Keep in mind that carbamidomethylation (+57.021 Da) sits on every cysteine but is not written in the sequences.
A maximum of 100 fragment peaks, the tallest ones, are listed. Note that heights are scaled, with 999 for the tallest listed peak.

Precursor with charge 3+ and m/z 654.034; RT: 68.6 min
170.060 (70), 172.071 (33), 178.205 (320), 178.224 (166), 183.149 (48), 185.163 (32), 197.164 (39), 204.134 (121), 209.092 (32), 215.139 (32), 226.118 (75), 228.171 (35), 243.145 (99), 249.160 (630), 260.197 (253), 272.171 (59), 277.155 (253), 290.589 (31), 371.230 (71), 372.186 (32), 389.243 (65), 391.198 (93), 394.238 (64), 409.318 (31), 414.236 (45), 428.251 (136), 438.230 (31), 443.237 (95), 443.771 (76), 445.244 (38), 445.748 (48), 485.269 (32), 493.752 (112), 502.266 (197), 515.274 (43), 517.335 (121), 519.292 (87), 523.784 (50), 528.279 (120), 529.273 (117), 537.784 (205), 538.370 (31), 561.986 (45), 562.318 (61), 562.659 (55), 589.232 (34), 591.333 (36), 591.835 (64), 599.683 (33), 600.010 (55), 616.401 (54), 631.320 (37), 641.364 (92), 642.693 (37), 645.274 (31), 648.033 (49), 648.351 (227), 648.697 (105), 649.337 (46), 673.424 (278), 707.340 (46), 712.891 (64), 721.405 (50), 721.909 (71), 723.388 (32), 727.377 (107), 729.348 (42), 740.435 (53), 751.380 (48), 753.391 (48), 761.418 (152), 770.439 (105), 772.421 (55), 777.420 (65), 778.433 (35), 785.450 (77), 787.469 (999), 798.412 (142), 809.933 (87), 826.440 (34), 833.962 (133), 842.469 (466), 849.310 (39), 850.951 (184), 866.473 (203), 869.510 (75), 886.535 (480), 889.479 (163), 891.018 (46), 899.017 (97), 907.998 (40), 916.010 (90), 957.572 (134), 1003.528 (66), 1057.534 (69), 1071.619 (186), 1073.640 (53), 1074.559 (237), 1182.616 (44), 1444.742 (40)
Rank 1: YLNKEIQNAVNGVKEIK (prob. 0.99)
Modified residues: none
Chemical formula: C87H146N24O27
Theoretical neutral mass: 1959.0789 Da
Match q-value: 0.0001
Taxon: Macaca mulatta
Measured neutral mass: 1959.080 Da
Order not shown by the fragments: E5-I6, I16-K17
Annotated peaks:
| m/z | ion |
|---|---|
| 260.20 | y2 |
| 389.24 | y3 |
| 517.34 | y4 |
| 616.40 | y5 |
| 673.42 | y6 |
| 787.47 | y7 |
| 394.24 | y7²⁺ |
| 886.54 | y8 |
| 443.77 | y8²⁺ |
| 957.57 | y9 |
| 1071.62 | y10 |
| 721.41 | y13²⁺ |
| 785.45 | y14²⁺ |
| 842.47 | y15²⁺ |
| 561.99 | y15³⁺ |
| 899.02 | y16²⁺ |
| 599.68 | y16³⁺ |
| 277.16 | b2 |
| 391.20 | b3 |
| 519.29 | b4 |
| 761.42 | b6 |
| 889.48 | b7 |
| 445.24 | b7²⁺ |
| 1003.53 | b8 |
| 502.27 | b8²⁺ |
| 1074.56 | b9 |
| 537.78 | b9²⁺ |
| 850.95 | b15²⁺ |
| 371.23 | y3-H2O |
| 770.44 | y7-NH3 |
| 869.51 | y8-NH3 |
| 591.33 | y11-H2O²⁺ |
| 712.89 | y13-NH3²⁺ |
| 833.96 | y15-NH3²⁺ |
| 493.75 | b8-NH3²⁺ |
| 1057.53 | b9-NH3 |
| 529.27 | b9-NH3²⁺ |
| 777.42 | b14-H2O²⁺ |
| 249.16 | a2 |
| 648.03 | p-H2O³⁺ |
| 172.07 | int NG |
| 228.17 | int VK |
| 243.15 | int NK |
| 372.19 | int NKE |
| 414.24 | int GVKE |
| 485.27 | int LNKE |
| 562.32 | y15³⁺+i |
| 721.91 | y13²⁺+i |

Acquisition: Sample source (organism): Macaca mulatta. Sample conditions: material: depleted plasma; health: cortical injury of primary motor cortex; time: 14 days after injury (before second infusion). Enzymatic digestion was performed using trypsin. Instrument: Orbitrap Fusion Lumos; fragmentation: HCD.